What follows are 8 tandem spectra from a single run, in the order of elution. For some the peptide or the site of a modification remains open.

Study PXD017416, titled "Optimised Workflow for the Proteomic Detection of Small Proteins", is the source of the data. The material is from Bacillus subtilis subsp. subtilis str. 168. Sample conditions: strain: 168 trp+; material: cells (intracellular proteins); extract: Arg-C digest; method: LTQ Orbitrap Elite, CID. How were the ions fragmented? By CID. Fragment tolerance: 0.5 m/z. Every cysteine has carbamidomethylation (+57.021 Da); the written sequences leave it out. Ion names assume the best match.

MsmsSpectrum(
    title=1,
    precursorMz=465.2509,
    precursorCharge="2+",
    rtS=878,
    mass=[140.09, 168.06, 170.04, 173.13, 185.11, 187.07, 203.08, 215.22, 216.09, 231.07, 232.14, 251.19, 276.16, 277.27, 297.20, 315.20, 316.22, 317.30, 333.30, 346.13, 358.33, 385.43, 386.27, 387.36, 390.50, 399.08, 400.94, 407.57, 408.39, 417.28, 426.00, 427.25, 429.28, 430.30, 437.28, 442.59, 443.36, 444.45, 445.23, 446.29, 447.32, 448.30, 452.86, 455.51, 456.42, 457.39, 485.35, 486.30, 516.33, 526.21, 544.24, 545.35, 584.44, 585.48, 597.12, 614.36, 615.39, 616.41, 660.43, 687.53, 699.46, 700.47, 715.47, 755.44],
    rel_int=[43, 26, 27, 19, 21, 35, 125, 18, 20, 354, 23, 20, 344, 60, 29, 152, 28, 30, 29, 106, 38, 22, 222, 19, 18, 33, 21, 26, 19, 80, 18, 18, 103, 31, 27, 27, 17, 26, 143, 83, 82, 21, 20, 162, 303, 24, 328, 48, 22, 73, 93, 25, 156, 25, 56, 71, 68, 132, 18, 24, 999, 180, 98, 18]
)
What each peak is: 315.20 is y3 +PAK; 386.27 is y4 +A; 485.35 is y5 +V; 584.44 is y6 +V; 699.46 is y7 +D; 231.07 is b2 +TE; 346.13 is b3 +D; 445.23 is b4 +V; 544.24 is b5 +V; 297.20 is y3-H2O; 427.25 is b4-H2O; 526.21 is b5-H2O; 203.08 is a2; 417.28 is a4; 516.33 is a5; 456.42 is parent-H2O²⁺; 387.36 is y4 iso1; 486.30 is y5 iso1; 545.35 is b5 iso1; 585.48 is y6 iso1; 700.47 is y7 iso1
Sequences that fit:
  TEDVVAPAK (firm, 99%)
Modifications: none
Calculated monoisotopic mass: 928.4866 Da

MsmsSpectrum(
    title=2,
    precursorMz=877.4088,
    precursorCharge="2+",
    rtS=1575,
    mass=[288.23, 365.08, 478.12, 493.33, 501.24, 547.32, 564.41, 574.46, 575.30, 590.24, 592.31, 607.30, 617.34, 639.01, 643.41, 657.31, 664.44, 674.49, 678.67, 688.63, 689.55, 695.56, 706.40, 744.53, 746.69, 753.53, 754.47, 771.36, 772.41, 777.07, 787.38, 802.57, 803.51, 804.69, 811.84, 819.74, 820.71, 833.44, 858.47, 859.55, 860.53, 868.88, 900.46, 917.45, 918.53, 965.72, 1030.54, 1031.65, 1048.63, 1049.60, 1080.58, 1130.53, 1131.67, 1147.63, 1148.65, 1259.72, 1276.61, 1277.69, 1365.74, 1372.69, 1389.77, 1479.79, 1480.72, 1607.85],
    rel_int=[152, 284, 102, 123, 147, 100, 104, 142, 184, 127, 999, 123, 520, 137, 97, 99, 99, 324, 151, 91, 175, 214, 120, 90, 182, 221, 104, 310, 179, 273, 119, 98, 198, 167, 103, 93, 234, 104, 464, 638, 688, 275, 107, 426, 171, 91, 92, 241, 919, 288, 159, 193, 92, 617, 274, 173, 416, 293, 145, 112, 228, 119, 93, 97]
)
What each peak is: 674.49 is y5; 803.51 is y6 +E; 917.45 is y7 +N; 1048.63 is y8 +M; 1147.63 is y9 +V; 574.46 is y9²⁺; 1276.61 is y10 +E; 639.01 is y10²⁺; 1389.77 is y11 +L; 695.56 is y11²⁺; 777.07 is y12²⁺ +Y; 820.71 is y13²⁺ +S; 365.08 is b3 +NSY; 478.12 is b4 +L; 607.30 is b5 +E; 706.40 is b6 +V; 1080.58 is b9 +MNE; 1365.74 is b11 +RE; 1479.79 is b12 +N; 1607.85 is b13 +Q; 501.24 is y4-NH3; 657.31 is y5-NH3; 900.46 is y7-NH3; 1030.54 is y8-H2O; 1130.53 is y9-NH3; 1259.72 is y10-NH3; 1372.69 is y11-NH3; 590.24 is b5-NH3; 689.55 is b6-NH3; 918.53 is y7 iso1; 1049.60 is y8 iso1; 1131.67 is y9-NH3 iso1; 1148.65 is y9 iso1; 1277.69 is y10 iso1; 1480.72 is b12 iso1
Sequences that fit:
  NSYLEVMNERENQK (firm, 99%)
Modifications: none
Calculated monoisotopic mass: 1752.8101 Da

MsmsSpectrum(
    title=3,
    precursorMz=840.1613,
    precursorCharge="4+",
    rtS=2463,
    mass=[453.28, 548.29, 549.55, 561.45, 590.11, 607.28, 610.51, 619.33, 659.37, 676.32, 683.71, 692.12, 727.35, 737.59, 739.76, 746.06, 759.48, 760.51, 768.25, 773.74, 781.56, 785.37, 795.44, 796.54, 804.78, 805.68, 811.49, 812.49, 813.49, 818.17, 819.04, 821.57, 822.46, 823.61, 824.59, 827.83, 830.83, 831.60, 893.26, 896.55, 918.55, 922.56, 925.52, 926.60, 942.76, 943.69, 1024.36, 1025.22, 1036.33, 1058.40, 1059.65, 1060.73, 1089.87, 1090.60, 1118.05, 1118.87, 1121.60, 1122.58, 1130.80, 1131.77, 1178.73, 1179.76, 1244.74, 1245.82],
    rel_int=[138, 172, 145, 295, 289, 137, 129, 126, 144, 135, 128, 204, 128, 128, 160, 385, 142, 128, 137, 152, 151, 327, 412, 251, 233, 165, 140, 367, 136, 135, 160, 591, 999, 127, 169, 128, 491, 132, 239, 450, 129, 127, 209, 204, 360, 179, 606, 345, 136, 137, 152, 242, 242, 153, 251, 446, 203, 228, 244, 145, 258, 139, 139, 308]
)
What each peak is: 812.49 is y7; 925.52 is y8 +I; 1121.60 is y10 +PV; 1178.73 is y11 +G; 893.26 is b17²⁺; 942.76 is b18²⁺ +V; 1089.87 is b20²⁺ +YM; 746.06 is b21³⁺ +G; 1024.36 is b19²⁺ or y9; 813.49 is y7 iso1; 1179.76 is y11 iso1
Sequences that fit:
  VIEITESKVTAKPDSADVYMGPVIDQGSYDK with an M+2 precursor (tentative, 55%)
  VIEITESKVTAKPDSADVYMGPVIDQ[Deamidated]GSYDK with an M+1 precursor (speculative, 30%)
The 1 Da shift has two readings: isotope or deamidation.

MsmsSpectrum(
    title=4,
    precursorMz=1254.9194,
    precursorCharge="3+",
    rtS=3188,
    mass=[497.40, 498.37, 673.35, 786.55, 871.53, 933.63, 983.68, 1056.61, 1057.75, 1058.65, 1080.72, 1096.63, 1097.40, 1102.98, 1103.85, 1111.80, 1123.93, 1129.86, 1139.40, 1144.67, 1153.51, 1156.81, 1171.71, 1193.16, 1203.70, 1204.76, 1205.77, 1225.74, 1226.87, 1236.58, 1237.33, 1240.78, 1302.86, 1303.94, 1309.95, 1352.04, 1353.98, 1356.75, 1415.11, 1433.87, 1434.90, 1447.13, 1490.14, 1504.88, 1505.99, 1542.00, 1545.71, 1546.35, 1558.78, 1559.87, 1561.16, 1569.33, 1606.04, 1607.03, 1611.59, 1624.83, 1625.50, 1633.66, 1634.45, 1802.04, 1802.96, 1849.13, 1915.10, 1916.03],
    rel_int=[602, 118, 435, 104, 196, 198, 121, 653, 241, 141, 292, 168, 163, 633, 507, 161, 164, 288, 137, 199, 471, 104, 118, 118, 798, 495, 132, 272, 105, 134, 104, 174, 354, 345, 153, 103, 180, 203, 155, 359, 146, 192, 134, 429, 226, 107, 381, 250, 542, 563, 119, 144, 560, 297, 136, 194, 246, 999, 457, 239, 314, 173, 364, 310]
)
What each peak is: 497.40 is y5; 871.53 is y8 +MNE; 1056.61 is y10 +GQ; 1203.70 is y11 +F; 1302.86 is y12 +V; 1433.87 is y13 +M; 1504.88 is y14 +A; 1606.04 is y15 +T; 1849.13 is y17 +N[Deamidated]K; 1102.98 is y21²⁺; 1545.71 is y28²⁺; 673.35 is b6; 786.55 is b7 +L; 933.63 is b8 +F; 1096.63 is b9 +Y; 1225.74 is b10 +E; 1356.75 is b11 +M; 1558.78 is b13 +SD; 1802.04 is b16 +SGV; 1915.10 is b17 +I; 1447.13 is b26²⁺; 1569.33 is b28²⁺ +MN; 1633.66 is b29²⁺ +E; 1156.81 is b21-H2O²⁺; 498.37 is y5 iso1; 1057.75 is y10 iso1; 1204.76 is y11 iso1; 1226.87 is b10 iso1; 1303.94 is y12 iso1; 1434.90 is y13 iso1; 1505.99 is y14 iso1; 1559.87 is b13 iso1; 1607.03 is y15 iso1; 1802.96 is b16 iso1; 1916.03 is b17 iso1
Sequences that fit:
  TREGNDLFYEMSDSGVIN[Deamidated]KTAMVFGQMNEPPGAR (fair, 65%)
  TREGNDLFYEMSDSGVINKTAMVFGQMNEPPGAR with an M+1 precursor (speculative, 25%)
The 1 Da shift has two readings: isotope or deamidation.

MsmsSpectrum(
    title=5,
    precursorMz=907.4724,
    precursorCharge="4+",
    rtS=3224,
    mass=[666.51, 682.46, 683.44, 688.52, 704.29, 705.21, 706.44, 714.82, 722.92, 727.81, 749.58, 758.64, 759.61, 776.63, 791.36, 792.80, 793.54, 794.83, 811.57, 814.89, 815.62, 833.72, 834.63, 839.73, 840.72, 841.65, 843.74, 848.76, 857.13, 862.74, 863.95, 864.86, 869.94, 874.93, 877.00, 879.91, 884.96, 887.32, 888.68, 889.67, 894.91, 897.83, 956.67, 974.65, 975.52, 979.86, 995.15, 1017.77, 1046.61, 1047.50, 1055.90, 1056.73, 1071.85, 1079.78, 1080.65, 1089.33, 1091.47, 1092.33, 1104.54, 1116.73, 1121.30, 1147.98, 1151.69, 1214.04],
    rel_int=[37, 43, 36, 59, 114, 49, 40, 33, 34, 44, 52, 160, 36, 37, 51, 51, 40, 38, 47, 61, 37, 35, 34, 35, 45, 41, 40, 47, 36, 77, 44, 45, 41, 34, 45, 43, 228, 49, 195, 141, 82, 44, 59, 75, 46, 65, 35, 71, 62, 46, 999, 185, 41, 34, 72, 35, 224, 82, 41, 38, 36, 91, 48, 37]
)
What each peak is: 1055.90 is y21²⁺; 704.29 is y21³⁺; 1091.47 is y22²⁺ +A; 1147.98 is y23²⁺ +L; 758.64 is b15²⁺
Sequences that fit:
  YEGPKGGPGMPEMLAPTSQIVGMGLGPKVALITDGR with an M+2 precursor (fair, 75%)
  YEGPKGGPGMPEMLAPTSQ[Deamidated]IVGMGLGPKVALITDGR with an M+1 precursor (speculative, 5%)
The 1 Da shift has two readings: isotope or deamidation.

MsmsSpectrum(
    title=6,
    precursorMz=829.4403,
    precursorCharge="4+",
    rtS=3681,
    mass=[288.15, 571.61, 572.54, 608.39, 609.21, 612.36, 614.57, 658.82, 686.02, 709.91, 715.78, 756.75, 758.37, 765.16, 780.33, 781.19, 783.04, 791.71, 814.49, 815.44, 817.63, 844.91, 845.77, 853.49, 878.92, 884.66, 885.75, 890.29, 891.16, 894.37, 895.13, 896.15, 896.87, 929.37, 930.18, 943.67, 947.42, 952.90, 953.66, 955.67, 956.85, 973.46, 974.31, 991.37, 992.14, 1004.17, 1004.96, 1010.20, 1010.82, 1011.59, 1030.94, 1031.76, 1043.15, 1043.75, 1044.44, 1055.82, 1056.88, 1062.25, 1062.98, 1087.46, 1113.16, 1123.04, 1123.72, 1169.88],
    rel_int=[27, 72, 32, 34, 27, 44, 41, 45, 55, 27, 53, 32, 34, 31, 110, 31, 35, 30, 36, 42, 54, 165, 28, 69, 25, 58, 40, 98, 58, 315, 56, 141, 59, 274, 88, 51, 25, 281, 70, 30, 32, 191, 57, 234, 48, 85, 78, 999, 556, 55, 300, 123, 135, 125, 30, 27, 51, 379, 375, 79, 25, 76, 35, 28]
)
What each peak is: 884.66 is y8; 955.67 is y9 +A; 780.33 is y14²⁺; 844.91 is y15²⁺ +E; 894.37 is y16²⁺ +V; 973.46 is y18²⁺ +SA; 1030.94 is y19²⁺ +D; 896.15 is y25³⁺; 952.90 is y27³⁺ +AV; 1010.20 is y29³⁺ +GD; 1043.15 is y30³⁺ +V; 1062.25 is y31³⁺ +G; 288.15 is b3 +MGV; 758.37 is b8; 814.49 is b17²⁺; 878.92 is b18²⁺ +E; 612.36 is b7-H2O; 885.75 is y8 iso1
Sequences that fit:
  MGVGDAVQNAKAIDSAVEELTFIAGQKPVVTR (firm, 99%)
Modifications: none
Calculated monoisotopic mass: 3313.7340 Da

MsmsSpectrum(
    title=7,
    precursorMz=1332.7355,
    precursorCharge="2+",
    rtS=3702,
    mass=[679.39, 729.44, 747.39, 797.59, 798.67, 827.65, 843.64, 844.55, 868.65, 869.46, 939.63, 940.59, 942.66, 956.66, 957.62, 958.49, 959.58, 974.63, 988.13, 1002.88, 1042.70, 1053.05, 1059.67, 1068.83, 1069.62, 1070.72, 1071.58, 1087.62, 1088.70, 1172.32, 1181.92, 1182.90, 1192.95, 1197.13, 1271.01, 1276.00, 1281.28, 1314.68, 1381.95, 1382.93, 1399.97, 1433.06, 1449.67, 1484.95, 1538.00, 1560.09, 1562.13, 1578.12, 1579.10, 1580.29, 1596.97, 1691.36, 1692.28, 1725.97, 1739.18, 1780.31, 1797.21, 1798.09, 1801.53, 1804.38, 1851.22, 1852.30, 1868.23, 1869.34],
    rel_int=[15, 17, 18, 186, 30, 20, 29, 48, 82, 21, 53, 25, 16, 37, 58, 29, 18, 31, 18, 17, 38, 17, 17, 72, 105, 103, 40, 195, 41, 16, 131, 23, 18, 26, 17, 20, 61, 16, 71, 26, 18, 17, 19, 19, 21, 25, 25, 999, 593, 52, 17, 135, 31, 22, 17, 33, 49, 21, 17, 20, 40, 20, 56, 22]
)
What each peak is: 797.59 is y7; 868.65 is y8 +A; 939.63 is y9 +A; 1068.83 is y10 +E; 1181.92 is y11 +I; 1381.95 is y13 +TV; 1578.12 is y15 +PV; 1691.36 is y16 +I; 974.63 is b9; 1087.62 is b10 +I; 1725.97 is b16; 1797.21 is b17 +A; 1868.23 is b18 +A; 1560.09 is y15-H2O; 843.64 is b8-H2O; 844.55 is b8-NH3; 956.66 is b9-H2O; 957.62 is b9-NH3; 1069.62 is b10-H2O; 1851.22 is b18-NH3; 798.67 is y7 iso1; 869.46 is y8 iso1; 940.59 is y9 iso1; 958.49 is b9-NH3 iso1; 1088.70 is b10 iso1; 1182.90 is y11 iso1; 1382.93 is y13 iso1; 1579.10 is y15 iso1; 1692.28 is y16 iso1; 1798.09 is b17 iso1; 1852.30 is b18-NH3 iso1; 1869.34 is b18 iso1
Sequences that fit:
  QVFAENGDLIPVTVIEAAPNVVLQK (good, 90%)
Modifications: none
Calculated monoisotopic mass: 2663.4534 Da

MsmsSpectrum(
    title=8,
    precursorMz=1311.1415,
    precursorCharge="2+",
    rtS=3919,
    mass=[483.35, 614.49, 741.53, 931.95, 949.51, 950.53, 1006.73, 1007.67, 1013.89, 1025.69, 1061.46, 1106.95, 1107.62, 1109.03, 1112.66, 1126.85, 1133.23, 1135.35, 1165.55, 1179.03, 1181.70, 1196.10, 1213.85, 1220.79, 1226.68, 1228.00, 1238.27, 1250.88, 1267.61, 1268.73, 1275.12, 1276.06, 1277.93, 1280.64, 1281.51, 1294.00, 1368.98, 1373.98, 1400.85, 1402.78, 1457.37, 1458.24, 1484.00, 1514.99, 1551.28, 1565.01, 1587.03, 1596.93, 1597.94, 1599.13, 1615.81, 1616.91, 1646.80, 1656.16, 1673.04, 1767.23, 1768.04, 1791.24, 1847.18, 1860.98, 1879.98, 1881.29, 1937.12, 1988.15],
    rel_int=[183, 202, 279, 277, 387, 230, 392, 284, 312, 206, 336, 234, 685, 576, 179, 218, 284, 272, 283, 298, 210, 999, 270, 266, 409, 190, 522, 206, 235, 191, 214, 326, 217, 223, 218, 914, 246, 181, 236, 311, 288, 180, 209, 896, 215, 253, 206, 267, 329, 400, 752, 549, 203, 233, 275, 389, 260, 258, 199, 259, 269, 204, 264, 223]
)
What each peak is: 483.35 is y4; 949.51 is y9; 1006.73 is y10 +G; 1107.62 is y11 +T; 1220.79 is y12 +L; 1596.93 is y15 +NDF; 1767.23 is y17 +GL; 741.53 is b7; 1025.69 is b10 +NGL; 1514.99 is b14; 1615.81 is b15 +T; 1673.04 is b16 +G; 1597.94 is b15-H2O; 1937.12 is b19-H2O; 950.53 is y9 iso1; 1599.13 is b15-H2O iso1; 1616.91 is b15 iso1; 1768.04 is y17 iso1
Sequences that fit:
  AVEQAELNGLNDFLTGPNAIAFSTE (good, 90%)
Modifications: none
Calculated monoisotopic mass: 2620.2657 Da